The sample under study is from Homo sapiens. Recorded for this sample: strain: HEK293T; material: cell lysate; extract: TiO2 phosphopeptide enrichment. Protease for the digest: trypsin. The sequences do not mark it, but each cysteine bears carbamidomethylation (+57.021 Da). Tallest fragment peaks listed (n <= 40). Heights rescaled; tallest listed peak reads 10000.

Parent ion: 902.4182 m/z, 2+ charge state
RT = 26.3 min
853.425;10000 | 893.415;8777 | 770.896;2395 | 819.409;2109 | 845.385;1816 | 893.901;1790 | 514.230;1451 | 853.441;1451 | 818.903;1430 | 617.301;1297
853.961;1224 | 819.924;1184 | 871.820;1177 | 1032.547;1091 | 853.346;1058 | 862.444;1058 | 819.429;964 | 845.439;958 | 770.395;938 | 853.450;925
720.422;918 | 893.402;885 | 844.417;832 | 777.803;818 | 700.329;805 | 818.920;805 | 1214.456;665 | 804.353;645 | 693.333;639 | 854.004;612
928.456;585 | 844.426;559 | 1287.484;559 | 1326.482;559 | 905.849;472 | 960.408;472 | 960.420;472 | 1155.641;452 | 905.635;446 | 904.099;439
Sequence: S[+79.9663]PVREPVDNLSPEER
ID confidence: fairly confident, 90%
Competing matches: none in contention
Elemental formula: C72H119N22O30P
Precursor error: +1.0 ppm
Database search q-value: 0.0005
Protein: Probable RNA-binding protein 23 (RBM23, Q86U06)
Residues: 149-163
Organism: Homo sapiens
Ion assignments: 844.417 is y7, 770.395 is y13++, 818.920 is y14++, 845.385 is b7, 960.420 is b8, 862.444 is b8-H3PO4, 853.425 is precursor-H3PO4++, 893.415 is precursor-H2O++, 893.901 is precursor-NH3++, 819.429 is y14++ M+1, 819.924 is y14++ M+2